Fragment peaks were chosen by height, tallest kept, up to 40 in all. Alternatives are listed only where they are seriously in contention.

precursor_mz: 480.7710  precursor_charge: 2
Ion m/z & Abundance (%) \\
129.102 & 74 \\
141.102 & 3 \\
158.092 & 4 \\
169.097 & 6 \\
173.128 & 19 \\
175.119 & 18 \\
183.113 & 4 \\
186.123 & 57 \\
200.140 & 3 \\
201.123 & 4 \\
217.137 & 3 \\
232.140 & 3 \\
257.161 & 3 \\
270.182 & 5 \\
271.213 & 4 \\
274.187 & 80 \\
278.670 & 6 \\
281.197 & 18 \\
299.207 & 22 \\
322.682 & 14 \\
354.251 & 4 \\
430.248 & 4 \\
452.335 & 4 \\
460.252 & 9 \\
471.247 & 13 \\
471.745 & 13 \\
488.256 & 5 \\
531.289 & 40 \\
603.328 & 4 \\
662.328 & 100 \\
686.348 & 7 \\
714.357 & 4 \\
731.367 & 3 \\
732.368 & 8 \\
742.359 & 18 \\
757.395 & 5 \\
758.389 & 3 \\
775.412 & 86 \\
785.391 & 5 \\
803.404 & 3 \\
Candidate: GKIMAADVR - near certain, 99%
Modified residues: none; Formula: C40H73N13O12S; Mass error: +5.4 ppm; Intensity explained: 67%; Bonds covered: 6 of 8; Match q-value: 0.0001; Observed mass: 959.527 Da
Ion assignments: y1-NH3 158.09, b2-NH3 169.10, y1 175.12, b2 186.12, y2-NH3 257.16, a3 271.21, y2 274.19, b3-H2O 281.20, b3 299.21, b4 430.25, y4 460.25, y5 531.29, y6 662.33, y7-H2O 757.40, y7-NH3 758.39, y7 775.41

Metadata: Organism: Akkermansia muciniphila ATCC BAA-835. Peptides were generated by digestion with trypsin. Peptides were fragmented with HCD and the spectra were recorded on Orbitrap Exploris 480.